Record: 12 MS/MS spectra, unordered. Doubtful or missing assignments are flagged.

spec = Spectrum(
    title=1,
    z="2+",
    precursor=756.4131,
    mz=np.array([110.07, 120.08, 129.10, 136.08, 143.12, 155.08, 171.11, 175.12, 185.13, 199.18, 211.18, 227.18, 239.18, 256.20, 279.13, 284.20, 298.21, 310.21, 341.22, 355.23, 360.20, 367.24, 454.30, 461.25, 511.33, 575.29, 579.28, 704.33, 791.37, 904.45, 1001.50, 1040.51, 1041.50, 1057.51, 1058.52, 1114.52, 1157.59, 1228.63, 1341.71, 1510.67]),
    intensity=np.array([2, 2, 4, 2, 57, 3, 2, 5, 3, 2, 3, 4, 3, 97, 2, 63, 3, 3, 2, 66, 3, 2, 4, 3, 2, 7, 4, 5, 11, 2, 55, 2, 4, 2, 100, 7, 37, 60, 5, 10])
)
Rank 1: [+57.0215]-LLAVGPLSENTGQR (probable)
Modifications: carbamidomethylation on the N-terminus; Formula: C64H110N20O22; Cleavages seen: 12 of 13
What each peak is:
a1: 143.12
internal GP: 155.08
b1: 171.11
y1: 175.12
internal LA: 185.13
a2: 256.20
b2: 284.20
internal LAVG: 341.22
b3: 355.23
y3: 360.20
internal VGPL: 367.24
b4: 454.30
y4: 461.25
b5: 511.33
y5: 575.29
y6: 704.33
y7: 791.37
y8: 904.45
y9: 1001.50
y10-H2O: 1040.51
y10-NH3: 1041.50
y10: 1058.52
y11: 1157.59
y12: 1228.63
y13: 1341.71

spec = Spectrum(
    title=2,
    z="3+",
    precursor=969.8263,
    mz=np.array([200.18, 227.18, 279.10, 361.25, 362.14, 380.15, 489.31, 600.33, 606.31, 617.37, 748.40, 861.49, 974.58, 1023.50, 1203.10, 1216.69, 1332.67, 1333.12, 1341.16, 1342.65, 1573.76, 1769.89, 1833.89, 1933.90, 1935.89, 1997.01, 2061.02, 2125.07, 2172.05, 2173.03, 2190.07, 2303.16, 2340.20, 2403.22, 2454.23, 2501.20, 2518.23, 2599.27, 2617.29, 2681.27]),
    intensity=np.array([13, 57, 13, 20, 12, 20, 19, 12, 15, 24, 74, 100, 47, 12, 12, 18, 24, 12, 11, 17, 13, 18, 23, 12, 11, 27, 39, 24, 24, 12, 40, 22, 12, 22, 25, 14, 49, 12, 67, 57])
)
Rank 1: LLYDTLQNILM[+15.9949]GYDNQIIMQQTLK plus a sodium ion in place of a proton (+21.982 Da), site not determined (probable)
What each peak is:
b2: 227.18
internal YD: 279.10
y3: 361.25
internal YDT-H2O: 362.14
internal YDT: 380.15
y4: 489.31
y5-NH3: 600.33
b5: 606.31
y5: 617.37
y6: 748.40
y7: 861.49
y8: 974.58
y10: 1216.69
y22^2: 1341.16
y13: 1573.76
y15-CH4SO: 1769.89
y15: 1833.89
b16: 1933.90
y17-CH4SO: 1997.01
y17: 2061.02
y18-CH4SO: 2125.07
y18-NH3: 2172.05
y20: 2403.22
y21-CH4SO: 2454.23
y21-NH3: 2501.20
y21: 2518.23
y22-CH4SO: 2617.29
y22: 2681.27

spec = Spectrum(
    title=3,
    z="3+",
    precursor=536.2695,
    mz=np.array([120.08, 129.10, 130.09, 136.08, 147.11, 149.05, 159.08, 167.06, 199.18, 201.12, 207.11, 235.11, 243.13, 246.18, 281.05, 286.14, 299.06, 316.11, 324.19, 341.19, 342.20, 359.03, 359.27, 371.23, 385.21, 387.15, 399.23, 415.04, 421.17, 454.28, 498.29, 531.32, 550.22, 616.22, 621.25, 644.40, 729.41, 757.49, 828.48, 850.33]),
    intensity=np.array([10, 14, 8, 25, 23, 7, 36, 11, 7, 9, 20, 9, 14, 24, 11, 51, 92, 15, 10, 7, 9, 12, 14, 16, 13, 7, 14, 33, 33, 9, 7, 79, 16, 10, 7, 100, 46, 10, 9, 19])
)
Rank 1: AYE[+57.0215]EANDLLGDIVK (uncertain); alternatively [+57.0215]-AYEEANDLLGDIVK (outside chance)
Too few site-determining ions to place the modification firmly.
What each peak is for the first candidate:
y1-H2O: 129.10
y1-NH3: 130.09
imm. Y: 136.08
y1: 147.11
a2: 207.11
b2: 235.11
y2: 246.18
internal LGD: 286.14
internal E[+57.0215]E: 316.11
internal DLL: 342.20
y3: 359.27
internal GDIV: 385.21
internal E[+57.0215]EA: 387.15
internal DLLG: 399.23
b3: 421.17
y5: 531.32
b4: 550.22
b5: 621.25
y6: 644.40
y7: 757.49
b7: 850.33

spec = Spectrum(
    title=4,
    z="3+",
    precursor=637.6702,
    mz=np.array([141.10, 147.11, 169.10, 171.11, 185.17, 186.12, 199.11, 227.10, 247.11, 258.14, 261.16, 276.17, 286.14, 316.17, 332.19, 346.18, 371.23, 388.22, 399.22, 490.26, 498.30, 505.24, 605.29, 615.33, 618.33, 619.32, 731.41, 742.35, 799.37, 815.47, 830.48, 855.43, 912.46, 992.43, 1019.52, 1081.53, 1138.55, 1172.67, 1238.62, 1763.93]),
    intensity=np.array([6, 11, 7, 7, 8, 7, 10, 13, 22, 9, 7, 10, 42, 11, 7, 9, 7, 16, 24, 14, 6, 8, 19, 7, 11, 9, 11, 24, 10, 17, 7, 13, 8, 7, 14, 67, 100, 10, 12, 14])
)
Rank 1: unassigned

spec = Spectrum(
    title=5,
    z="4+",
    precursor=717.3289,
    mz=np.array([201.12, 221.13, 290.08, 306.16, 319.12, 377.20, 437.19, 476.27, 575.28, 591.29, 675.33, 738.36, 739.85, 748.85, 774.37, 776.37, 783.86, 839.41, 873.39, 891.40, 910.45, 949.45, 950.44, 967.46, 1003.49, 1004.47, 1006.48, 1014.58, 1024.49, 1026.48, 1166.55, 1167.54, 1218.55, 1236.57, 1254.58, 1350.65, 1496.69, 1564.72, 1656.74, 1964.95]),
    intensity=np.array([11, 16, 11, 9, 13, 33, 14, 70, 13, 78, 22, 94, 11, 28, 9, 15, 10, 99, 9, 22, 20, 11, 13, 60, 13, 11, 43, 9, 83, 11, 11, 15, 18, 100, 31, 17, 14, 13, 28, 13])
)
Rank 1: ETSHALHN[+0.9840]LYSLEC[+57.0215]WGGATFDVAMR (probable)
Modifications: deamidation on N8 and carbamidomethylation on C14; Formula: C125H184N34O40S2; Cleavages seen: 16 of 24
What each peak is:
internal SL: 201.12
internal EC[+57.0215]: 290.08
y2: 306.16
y3: 377.20
b8-H2O^2: 437.19
y4: 476.27
b10-H2O^2: 575.28
y5: 591.29
b12-H2O^2: 675.33
y6: 738.36
b13-H2O^2: 739.85
b13^2: 748.85
b7: 776.37
y7: 839.41
b8-H2O: 873.39
b8: 891.40
y8: 910.45
y9-H2O: 949.45
y9-NH3: 950.44
y9: 967.46
b9: 1004.47
y10-H2O: 1006.48
y10: 1024.49
b10: 1167.54
b11-H2O: 1236.57
b11: 1254.58
b12-NH3: 1350.65
b13: 1496.69
b14: 1656.74

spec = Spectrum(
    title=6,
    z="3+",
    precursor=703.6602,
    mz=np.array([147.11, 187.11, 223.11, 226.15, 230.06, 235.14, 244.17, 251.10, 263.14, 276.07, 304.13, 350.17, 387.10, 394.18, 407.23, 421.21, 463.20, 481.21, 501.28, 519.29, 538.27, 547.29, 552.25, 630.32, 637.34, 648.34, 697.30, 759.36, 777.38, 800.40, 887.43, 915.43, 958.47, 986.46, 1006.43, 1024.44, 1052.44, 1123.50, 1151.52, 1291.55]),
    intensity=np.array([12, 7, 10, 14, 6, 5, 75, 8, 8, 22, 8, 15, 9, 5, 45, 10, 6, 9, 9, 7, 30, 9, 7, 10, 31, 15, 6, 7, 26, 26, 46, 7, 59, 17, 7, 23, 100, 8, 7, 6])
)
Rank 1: KFGSVT[+27.9949]EC[+57.0215]DVASYVMYPK (uncertain); alternatively [+27.9949]-KFGSVTEC[+57.0215]DVASYVMYPK (outside chance); alternatively KFGS[+27.9949]VTEC[+57.0215]DVASYVMYPK (outside chance)
Too few site-determining ions to place the modification firmly.
What each peak is for the first candidate:
y1: 147.11
internal SV: 187.11
internal SY-CO: 223.11
y2-H2O: 226.15
internal YV-CO: 235.14
y2: 244.17
internal SY: 251.10
internal YV: 263.14
internal C[+57.0215]D: 276.07
internal SYV: 350.17
internal YVM: 394.18
y3: 407.23
internal VASY: 421.21
internal SYVM: 481.21
b5-H2O: 501.28
b5: 519.29
y4: 538.27
b6-H2O: 630.32
y5: 637.34
b6: 648.34
b7-H2O: 759.36
b7: 777.38
y6: 800.40
y7: 887.43
y8: 958.47
a9: 1024.44
b9: 1052.44
b10: 1151.52

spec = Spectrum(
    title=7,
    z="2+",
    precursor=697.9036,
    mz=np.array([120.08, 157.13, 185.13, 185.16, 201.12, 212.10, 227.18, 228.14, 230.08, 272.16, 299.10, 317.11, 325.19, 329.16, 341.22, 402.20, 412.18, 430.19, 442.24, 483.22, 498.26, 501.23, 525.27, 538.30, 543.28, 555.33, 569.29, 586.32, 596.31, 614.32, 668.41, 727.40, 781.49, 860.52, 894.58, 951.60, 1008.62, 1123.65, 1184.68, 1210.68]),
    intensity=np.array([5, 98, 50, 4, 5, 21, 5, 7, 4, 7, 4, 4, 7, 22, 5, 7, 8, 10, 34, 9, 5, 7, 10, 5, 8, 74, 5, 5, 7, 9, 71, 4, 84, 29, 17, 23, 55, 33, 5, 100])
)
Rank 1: ALSDGGLLILLN[-17.0265]GR (favoured)
What each peak is:
a2: 157.13
b2: 185.13
internal LS: 201.12
internal LL: 227.18
internal GGL: 228.14
internal DGG: 230.08
b3: 272.16
internal SDGG: 317.11
y3: 329.16
internal GGLL: 341.22
y4: 442.24
b6-H2O: 483.22
b6: 501.23
y5-NH3: 538.30
y5: 555.33
b7-H2O: 596.31
b7: 614.32
y6: 668.41
b8: 727.40
y7: 781.49
y8: 894.58
y9: 951.60
y10: 1008.62
y11: 1123.65
y12: 1210.68

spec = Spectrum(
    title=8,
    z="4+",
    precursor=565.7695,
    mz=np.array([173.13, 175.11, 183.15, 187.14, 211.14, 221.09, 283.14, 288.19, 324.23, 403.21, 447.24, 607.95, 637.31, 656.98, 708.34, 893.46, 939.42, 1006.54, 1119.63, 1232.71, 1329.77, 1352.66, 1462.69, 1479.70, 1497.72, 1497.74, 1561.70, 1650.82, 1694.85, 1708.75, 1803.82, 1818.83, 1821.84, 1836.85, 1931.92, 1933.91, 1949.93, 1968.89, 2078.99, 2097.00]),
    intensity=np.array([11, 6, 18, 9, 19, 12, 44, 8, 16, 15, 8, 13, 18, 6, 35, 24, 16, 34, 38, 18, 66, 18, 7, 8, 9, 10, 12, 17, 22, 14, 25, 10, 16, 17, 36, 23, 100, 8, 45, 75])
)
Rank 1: unknown

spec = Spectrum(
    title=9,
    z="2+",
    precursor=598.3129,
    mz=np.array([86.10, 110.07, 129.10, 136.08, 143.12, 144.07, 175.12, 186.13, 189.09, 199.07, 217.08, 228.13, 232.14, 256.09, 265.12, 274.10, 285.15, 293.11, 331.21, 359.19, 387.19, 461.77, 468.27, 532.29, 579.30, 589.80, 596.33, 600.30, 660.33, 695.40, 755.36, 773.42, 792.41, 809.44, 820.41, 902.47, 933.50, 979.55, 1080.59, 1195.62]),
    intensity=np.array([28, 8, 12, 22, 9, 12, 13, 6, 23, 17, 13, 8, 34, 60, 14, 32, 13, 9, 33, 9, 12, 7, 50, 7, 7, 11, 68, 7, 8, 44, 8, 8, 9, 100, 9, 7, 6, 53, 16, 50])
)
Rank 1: DTGLNVQH[+57.0215]VR (uncertain)
What each peak is:
imm. L/I: 86.10
imm. H: 110.07
y1: 175.12
a2: 189.09
b2-H2O: 199.07
b2: 217.08
internal LN: 228.13
b3-H2O: 256.09
b3: 274.10
internal GLN: 285.15
a4: 359.19
b4: 387.19
y7^2: 461.77
y3: 468.27
y9-NH3^2: 532.29
y4-NH3: 579.30
precursor-NH3^2: 589.80
y4: 596.33
b6: 600.30
y5: 695.40
y6-NH3: 792.41
y6: 809.44
y8: 979.55
y9: 1080.59
precursor: 1195.62

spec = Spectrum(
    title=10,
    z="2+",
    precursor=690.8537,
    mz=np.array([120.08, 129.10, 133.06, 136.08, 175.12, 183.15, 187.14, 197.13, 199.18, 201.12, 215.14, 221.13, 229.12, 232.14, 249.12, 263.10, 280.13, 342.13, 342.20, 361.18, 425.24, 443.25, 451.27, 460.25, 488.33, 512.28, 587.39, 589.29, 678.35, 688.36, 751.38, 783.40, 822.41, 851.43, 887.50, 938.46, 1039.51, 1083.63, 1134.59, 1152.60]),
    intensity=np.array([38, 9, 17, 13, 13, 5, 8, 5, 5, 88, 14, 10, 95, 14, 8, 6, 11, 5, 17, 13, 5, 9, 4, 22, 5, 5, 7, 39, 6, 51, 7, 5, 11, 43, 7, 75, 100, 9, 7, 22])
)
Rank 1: DLLTSYVEVE[+57.0215]R (favoured)
What each peak is:
imm. Y: 136.08
y1: 175.12
internal LT-CO: 187.14
internal LT-H2O: 197.13
a2: 201.12
internal LT: 215.14
b2: 229.12
b3: 342.20
y2: 361.18
b4-H2O: 425.24
b4: 443.25
y3: 460.25
b5-H2O: 512.28
y4: 589.29
y5: 688.36
y6: 851.43
y7: 938.46
y8: 1039.51
y9: 1152.60

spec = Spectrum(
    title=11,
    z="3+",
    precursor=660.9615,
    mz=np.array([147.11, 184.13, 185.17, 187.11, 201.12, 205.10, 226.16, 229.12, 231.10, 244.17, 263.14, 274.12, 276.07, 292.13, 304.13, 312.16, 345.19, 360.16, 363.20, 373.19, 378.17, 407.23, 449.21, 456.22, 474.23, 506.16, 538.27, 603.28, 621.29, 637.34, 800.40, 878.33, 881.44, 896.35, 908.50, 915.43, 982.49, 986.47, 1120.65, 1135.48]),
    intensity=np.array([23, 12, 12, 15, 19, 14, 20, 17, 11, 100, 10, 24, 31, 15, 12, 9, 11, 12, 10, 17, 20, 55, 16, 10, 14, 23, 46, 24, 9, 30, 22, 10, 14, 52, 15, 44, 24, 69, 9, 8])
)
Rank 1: FGSVTEC[+57.0215]DVAS[+27.9949]YVMYPK (probable)
Modifications: carbamidomethylation on C7 and formylation on S11; Formula: C88H129N19O29S2; Cleavages seen: 12 of 16
What each peak is:
y1: 147.11
internal SV: 187.11
internal VT: 201.12
b2: 205.10
y2-H2O: 226.16
internal TE: 231.10
y2: 244.17
internal YV: 263.14
b3-H2O: 274.12
internal C[+57.0215]D: 276.07
b3: 292.13
internal S[+27.9949]YV-H2O: 360.16
b4-H2O: 373.19
internal S[+27.9949]YV: 378.17
y3: 407.23
internal VAS[+27.9949]Y: 449.21
b5-H2O: 474.23
internal TEC[+57.0215]D: 506.16
y4: 538.27
b6-H2O: 603.28
b6: 621.29
y5: 637.34
y6: 800.40
b8-H2O: 878.33
b8: 896.35
y7: 915.43
y8: 986.47

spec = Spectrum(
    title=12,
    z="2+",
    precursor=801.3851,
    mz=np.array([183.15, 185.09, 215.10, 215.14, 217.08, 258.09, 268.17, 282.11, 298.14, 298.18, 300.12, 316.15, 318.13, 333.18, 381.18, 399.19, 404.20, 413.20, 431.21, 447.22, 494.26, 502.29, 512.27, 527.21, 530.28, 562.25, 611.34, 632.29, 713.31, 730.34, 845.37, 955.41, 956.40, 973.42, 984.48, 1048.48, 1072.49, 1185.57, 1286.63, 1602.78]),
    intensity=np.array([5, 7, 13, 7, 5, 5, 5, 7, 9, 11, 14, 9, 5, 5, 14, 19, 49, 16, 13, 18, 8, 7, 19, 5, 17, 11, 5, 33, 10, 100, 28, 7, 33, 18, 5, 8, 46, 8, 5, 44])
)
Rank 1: VDTTLVQDPADNE[+57.0215]K (favoured)
What each peak is:
b2: 215.10
internal TL: 215.14
internal DT: 217.08
b3-H2O: 298.14
internal DTT-H2O: 300.12
b3: 316.15
internal DTT: 318.13
y2: 333.18
b4-H2O: 399.19
internal DTTL: 431.21
y3: 447.22
a5: 502.29
b5-H2O: 512.27
b5: 530.28
y4: 562.25
b6-H2O: 611.34
y6-NH3: 713.31
y6: 730.34
y7: 845.37
y8-H2O: 955.41
y8-NH3: 956.40
y8: 973.42
y9: 1072.49
y10: 1185.57
y11: 1286.63

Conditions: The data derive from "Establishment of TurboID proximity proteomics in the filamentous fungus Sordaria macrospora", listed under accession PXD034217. Species: Sordaria macrospora. Proteins were subjected to digestion with trypsin. The peptides were measured on Q Exactive HF. The software merged each recognised isotope cluster into one peak at charge 1.